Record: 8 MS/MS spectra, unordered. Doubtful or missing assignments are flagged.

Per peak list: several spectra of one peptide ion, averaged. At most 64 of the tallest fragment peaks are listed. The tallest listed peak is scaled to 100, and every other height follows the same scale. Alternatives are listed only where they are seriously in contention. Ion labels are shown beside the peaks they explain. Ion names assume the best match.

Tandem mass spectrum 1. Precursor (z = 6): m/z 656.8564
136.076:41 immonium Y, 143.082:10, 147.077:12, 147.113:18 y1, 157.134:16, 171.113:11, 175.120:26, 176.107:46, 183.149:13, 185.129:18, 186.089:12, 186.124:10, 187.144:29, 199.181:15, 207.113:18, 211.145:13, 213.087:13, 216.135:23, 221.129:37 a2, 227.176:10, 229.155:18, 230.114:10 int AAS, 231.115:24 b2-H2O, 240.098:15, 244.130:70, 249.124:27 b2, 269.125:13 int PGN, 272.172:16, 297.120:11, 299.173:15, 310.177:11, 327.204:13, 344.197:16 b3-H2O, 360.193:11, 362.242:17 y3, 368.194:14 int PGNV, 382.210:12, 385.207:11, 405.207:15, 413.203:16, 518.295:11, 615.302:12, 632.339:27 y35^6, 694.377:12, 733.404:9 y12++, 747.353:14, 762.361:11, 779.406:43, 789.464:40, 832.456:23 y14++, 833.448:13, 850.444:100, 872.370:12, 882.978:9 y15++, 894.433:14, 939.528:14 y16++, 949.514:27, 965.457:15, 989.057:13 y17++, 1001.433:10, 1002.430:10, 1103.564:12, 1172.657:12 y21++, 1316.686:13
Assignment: FTIAASFGNVHGVYKPGNVVLTPTILRDSQEYVSKK [90%]

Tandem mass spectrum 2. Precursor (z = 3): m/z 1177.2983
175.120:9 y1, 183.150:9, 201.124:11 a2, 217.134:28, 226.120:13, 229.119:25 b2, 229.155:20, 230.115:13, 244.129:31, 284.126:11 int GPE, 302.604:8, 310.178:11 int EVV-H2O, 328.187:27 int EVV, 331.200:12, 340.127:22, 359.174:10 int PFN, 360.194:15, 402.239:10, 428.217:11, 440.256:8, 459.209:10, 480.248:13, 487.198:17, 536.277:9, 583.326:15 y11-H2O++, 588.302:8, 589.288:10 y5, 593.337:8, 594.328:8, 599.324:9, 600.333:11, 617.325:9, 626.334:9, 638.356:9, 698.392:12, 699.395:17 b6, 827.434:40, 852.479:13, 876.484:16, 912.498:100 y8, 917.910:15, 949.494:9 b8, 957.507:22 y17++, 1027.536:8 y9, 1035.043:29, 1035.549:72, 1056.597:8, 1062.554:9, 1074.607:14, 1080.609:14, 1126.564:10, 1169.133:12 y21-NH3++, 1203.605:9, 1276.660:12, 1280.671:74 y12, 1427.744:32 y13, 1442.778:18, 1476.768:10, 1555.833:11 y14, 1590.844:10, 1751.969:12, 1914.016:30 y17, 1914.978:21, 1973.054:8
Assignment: EVIPPYYSVKEVVLPFNKFPGVDPLLGPEMR [90%]

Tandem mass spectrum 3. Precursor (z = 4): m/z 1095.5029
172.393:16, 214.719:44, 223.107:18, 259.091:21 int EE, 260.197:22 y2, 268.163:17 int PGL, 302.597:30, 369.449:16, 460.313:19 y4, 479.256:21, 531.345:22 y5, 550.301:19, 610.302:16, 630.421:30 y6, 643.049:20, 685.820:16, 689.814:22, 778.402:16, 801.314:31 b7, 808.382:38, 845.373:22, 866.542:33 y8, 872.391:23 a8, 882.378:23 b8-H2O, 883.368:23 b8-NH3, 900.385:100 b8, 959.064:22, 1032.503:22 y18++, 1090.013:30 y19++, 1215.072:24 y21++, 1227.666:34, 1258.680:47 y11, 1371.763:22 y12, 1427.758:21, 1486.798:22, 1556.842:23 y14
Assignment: FDGNTEHVPPGLN[Deamidated]AEELESYN[Deamidated]DYDNANLYNDHVVASLIK [40%] / FDGNTEHVPPGLN[Deamidated]AEELESYNDYDNAN[Deamidated]LYNDHVVASLIK [25%] / FDGNTEHVPPGLN[Deamidated]AEELESYNDYDN[Deamidated]ANLYNDHVVASLIK [15%]

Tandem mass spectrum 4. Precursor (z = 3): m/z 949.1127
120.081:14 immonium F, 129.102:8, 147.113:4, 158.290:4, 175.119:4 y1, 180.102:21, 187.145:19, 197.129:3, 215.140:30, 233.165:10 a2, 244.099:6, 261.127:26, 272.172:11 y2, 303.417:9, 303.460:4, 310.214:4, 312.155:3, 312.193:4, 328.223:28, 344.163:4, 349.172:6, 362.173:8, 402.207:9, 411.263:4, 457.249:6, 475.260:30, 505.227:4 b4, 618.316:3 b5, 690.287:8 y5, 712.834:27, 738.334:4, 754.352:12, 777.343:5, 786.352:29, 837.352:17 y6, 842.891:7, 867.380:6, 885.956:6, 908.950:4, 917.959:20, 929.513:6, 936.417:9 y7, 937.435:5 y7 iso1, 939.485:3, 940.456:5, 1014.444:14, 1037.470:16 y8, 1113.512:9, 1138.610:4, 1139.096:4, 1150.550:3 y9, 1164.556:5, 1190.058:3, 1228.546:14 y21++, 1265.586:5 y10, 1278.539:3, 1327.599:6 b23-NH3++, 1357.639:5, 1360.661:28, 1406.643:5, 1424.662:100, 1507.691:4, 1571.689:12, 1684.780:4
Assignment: FIEDLLDKSDAAN[Deamidated]FDITVFC[Carbamidomethyl]EEPR [90%]

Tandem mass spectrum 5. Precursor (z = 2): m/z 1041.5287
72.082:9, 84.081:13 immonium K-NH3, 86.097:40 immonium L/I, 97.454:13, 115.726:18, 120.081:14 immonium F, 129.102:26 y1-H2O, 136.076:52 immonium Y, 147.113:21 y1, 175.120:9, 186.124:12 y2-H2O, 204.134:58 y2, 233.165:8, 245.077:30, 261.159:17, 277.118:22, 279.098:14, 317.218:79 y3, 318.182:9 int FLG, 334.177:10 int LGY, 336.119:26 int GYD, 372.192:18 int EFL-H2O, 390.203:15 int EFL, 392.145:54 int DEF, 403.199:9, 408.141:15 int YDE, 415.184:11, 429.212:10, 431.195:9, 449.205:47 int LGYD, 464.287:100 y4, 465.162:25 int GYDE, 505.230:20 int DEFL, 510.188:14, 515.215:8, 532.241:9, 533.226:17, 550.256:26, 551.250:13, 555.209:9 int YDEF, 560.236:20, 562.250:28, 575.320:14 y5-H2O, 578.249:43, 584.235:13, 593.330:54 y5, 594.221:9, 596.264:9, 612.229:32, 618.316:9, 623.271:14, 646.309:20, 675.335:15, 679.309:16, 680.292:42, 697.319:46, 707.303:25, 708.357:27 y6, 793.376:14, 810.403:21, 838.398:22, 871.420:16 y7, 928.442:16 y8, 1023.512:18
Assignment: GELQELSQRLGYDEFLGK [90%]

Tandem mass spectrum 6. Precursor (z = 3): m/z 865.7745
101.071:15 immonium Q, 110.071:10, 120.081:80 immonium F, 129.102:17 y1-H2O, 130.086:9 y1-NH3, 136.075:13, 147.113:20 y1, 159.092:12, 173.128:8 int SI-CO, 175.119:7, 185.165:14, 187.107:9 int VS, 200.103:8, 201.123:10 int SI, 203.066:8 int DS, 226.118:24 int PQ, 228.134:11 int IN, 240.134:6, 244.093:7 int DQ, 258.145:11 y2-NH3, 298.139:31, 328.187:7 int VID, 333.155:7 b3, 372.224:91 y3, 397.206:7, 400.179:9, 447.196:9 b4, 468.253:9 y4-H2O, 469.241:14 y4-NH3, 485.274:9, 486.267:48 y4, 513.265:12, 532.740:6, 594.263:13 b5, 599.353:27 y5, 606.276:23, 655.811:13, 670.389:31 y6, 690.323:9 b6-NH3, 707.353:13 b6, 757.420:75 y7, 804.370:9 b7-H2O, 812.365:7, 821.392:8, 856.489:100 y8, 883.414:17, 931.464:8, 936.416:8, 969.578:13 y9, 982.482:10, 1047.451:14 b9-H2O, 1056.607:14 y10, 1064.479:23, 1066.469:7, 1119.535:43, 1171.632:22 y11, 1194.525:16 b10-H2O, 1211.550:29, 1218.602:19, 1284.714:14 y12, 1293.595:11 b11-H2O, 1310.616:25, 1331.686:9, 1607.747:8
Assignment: FGQNFLN[Deamidated]DQFVIDSIVSAINPQK [80%] / FGQNFLNDQ[Deamidated]FVIDSIVSAINPQK [15%]

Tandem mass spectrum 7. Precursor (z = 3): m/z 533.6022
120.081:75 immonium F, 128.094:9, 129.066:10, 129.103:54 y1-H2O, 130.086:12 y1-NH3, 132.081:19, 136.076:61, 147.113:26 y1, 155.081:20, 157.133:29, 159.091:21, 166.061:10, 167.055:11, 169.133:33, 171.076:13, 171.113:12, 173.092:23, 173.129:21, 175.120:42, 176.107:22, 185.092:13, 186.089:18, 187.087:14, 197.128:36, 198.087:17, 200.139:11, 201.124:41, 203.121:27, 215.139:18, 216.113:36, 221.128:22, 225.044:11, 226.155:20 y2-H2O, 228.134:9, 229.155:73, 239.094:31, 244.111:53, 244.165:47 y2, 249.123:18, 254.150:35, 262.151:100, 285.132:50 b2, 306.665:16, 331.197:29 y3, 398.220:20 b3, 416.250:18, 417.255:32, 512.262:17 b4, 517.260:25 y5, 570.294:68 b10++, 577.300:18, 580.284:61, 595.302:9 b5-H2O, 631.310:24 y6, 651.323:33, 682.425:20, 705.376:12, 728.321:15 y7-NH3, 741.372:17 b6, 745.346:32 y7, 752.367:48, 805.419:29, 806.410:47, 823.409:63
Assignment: FHLNTQLNNGESPK [99%]

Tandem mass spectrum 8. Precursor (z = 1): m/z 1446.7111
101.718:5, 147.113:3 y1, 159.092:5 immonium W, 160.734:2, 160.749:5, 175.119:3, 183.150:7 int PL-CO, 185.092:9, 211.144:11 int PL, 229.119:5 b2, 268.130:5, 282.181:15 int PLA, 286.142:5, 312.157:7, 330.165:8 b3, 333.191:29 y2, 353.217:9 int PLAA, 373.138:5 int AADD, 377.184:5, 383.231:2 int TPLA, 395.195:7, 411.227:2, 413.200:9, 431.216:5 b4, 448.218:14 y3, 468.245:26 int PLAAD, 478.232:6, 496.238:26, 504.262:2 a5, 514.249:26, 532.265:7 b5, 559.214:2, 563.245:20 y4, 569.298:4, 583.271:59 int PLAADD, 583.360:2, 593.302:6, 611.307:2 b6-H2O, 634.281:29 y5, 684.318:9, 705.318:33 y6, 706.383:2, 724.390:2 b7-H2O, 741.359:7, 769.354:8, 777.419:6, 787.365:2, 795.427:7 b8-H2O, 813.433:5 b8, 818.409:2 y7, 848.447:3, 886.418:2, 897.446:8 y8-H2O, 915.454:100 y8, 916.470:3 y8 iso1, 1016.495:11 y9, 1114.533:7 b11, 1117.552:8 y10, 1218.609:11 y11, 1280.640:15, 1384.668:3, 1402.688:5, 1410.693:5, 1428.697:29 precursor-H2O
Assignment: EVTTTPLAADDWK [99%]

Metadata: The origin of the sample is Escherichia coli. Fragmentation was carried out by HCD.